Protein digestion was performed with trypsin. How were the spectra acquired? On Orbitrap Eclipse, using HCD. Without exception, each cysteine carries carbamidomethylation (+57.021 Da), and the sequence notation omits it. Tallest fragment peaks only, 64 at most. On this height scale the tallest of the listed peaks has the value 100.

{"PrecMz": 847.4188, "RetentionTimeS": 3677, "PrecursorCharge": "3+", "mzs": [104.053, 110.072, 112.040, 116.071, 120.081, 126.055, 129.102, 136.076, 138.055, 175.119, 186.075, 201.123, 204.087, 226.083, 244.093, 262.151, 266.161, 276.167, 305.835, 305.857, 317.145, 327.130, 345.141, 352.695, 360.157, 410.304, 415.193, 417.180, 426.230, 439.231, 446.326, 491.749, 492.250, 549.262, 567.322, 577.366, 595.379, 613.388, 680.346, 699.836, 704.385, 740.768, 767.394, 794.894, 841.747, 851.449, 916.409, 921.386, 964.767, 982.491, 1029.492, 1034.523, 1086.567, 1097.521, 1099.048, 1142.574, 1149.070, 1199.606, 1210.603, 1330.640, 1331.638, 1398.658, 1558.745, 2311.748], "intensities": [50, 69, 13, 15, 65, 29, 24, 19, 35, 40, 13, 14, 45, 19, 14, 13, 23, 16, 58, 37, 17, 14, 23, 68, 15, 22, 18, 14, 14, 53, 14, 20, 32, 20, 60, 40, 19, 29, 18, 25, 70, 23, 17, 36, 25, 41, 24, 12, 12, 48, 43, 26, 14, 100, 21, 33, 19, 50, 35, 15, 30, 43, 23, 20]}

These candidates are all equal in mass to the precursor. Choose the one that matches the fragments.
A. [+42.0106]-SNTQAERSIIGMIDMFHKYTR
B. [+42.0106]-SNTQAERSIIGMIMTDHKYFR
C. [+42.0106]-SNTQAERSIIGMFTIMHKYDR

Selected: A, [+42.0106]-SNTQAERSIIGMIDMFHKYTR.

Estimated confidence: firm
Fragment annotation: {"y1+": 175.119, "y2+": 276.167, "y3+": 439.231, "y4+": 567.322, "y5+": 704.385, "y5++": 352.695, "y6+": 851.449, "y6++": 426.230, "y7+": 982.491, "y7++": 491.749, "y8+": 1097.521, "y8++": 549.262, "y9+": 1210.603, "y11+": 1398.658, "y11++": 699.836, "y17++": 1034.523, "y19++": 1149.070, "b2+": 244.093, "b3+": 345.141, "b7++": 415.193, "b8+": 916.409, "b9+": 1029.492, "b10+": 1142.574, "b11+": 1199.606, "b12+": 1330.640, "b14+": 1558.745, "b2-H2O+": 226.083, "b3-H2O+": 327.130, "a3+": 317.145, "precursor-NH3+++": 841.747, "internal SI": 201.123, "internal HK": 266.161, "internal MID": 360.157, "internal GMID": 417.180, "immonium M": 104.053, "immonium H": 110.072, "immonium F": 120.081, "immonium Y": 136.076}